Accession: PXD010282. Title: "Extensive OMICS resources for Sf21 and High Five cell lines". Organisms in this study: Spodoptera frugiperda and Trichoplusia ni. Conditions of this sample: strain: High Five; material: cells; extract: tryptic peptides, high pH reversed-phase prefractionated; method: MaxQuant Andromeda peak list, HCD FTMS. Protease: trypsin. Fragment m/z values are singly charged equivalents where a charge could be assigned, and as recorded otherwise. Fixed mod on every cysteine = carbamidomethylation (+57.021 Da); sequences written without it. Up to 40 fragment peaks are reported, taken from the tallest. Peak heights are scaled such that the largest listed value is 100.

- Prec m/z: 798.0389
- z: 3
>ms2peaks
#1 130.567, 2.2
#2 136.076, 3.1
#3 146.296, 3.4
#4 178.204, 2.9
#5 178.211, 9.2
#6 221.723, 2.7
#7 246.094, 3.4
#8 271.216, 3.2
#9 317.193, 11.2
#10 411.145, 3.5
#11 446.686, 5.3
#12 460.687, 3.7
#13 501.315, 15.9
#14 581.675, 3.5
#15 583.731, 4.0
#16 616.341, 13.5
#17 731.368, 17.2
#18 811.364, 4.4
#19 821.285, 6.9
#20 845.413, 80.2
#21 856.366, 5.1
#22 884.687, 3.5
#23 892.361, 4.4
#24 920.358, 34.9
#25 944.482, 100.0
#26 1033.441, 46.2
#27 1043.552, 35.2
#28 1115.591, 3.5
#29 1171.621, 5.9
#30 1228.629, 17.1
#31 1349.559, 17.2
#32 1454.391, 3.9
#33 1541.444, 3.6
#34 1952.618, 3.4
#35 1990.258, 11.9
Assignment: YM[+15.9949]NGHSDVIMGGAVVNDDALAAR
Probability: 99%
Calculated monoisotopic mass: 2391.0947 Da; Error: +0.1 ppm; From protein: cystathionine gamma-lyase (LOC113502164, A0A7E5WG34); Taxon: Trichoplusia ni; Order taken from the database: Y1-D7, G11-A13, A19-L20, A21-R23
Peak annotations: y9 = 944.482, y8 = 845.413, b9 = 1033.441, y10 = 1043.552, b8 = 920.358, y7 = 731.368, b13 = 1349.559, y13 = 1228.629, y5 = 501.315, y6 = 616.341, y3 = 317.193, b7 = 821.285, a8 = 892.361, b8(2+) = 460.687, b7(2+) = 411.145, immonium Y = 136.076